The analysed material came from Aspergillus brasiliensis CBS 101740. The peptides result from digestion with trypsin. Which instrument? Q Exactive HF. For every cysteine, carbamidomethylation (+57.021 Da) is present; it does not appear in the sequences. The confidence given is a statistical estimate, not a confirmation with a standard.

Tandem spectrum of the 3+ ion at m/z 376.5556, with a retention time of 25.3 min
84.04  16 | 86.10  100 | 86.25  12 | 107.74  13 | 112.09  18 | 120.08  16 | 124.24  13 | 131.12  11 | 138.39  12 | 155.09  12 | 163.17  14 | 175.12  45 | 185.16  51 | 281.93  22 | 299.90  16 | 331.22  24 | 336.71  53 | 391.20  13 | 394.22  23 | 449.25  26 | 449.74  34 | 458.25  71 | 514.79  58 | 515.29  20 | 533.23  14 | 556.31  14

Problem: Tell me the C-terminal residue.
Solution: Arginine, R.

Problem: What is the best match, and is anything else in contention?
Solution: VLQDVIERR - confident

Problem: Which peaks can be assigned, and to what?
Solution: 175.12 is y1 | 331.22 is y2 | 336.71 is y5++ | 394.22 is y6++ | 458.25 is y7++ | 514.79 is y8++ | 449.25 is y7-H2O++ | 449.74 is y7-NH3++ | 185.16 is a2 | 84.04 is Imm-E-H2O | 86.10 is Imm-L/I | 112.09 is Imm-R-NH3